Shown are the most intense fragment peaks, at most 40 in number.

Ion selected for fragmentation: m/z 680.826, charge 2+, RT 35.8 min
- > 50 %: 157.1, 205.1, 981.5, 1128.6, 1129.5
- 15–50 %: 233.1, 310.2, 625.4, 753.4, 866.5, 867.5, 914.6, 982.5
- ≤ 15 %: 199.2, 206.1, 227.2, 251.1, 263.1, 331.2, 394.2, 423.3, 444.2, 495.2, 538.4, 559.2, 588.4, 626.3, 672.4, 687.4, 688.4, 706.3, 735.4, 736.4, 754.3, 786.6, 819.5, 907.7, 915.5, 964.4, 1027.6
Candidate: TMFDIQSDIYK (very high)
Neutral mass: 1359.637 Da
Assignments:
| m/z | ion |
|---|---|
| 310.2 | y2 |
| 423.3 | y3 |
| 538.4 | y4 |
| 625.4 | y5 |
| 753.4 | y6 |
| 866.5 | y7 |
| 981.5 | y8 |
| 1128.6 | y9 |
| 233.1 | b2 |
| 495.2 | b4 |
| 736.4 | b6 |
| 735.4 | y6-H2O |
| 964.4 | y8-NH3 |
| 205.1 | a2 |
| 626.3 | y5 isotope |
| 754.3 | y6 isotope |
| 867.5 | y7 isotope |
| 982.5 | y8 isotope |
| 1129.5 | y9 isotope |

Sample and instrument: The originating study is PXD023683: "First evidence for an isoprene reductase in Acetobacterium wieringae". Experimental condition: organism: enrichment culture (Acetobacterium wieringae and Comamonas sp.); material: cells; medium: H2/bicarbonate minimal medium; treatment: no isoprene; time: 10 days. Peptides were produced with trypsin as the protease. Instrument: Orbitrap Fusion Lumos; fragmentation: HCD. MS2 resolution: low (0.5 m/z tolerance).